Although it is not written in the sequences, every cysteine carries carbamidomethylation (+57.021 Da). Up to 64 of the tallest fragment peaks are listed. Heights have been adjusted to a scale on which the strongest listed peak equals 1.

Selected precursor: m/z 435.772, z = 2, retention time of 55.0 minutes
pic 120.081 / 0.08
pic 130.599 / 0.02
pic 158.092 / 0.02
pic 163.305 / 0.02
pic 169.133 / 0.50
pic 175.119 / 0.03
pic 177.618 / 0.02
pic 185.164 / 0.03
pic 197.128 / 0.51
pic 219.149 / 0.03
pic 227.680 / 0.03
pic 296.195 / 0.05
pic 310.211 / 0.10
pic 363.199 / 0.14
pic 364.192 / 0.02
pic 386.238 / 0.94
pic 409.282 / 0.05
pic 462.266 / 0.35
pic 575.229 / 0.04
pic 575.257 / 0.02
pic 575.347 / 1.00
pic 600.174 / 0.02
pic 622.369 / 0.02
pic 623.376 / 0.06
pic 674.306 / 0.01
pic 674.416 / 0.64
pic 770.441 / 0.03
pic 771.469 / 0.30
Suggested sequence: VPVLVSTR
Est. probability: 99%
Lower-ranked matches: none found
Modifications: none | Chemical formula: C39H71N11O11 | Monoisotopic mass: 869.5335 Da | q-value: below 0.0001 | Taxon: Homo sapiens | Neutral mass: 869.529 Da | Termini: one end was not made by the enzyme | Stretches of unproven order: S6-T7
Ion assignments: 158.092 y1-NH3, 169.133 a2, 175.119 y1, 197.128 b2, 296.195 b3, 310.211 internal PVL, 363.199 y3, 386.238 y7^2, 409.282 b4, 462.266 y4, 575.347 y5, 674.416 y6, 771.469 y7

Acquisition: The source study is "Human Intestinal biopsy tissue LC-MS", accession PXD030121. Species sampled: Homo sapiens. The sample was digested using trypsin. MS/MS on Orbitrap Exploris 480, fragmentation by HCD.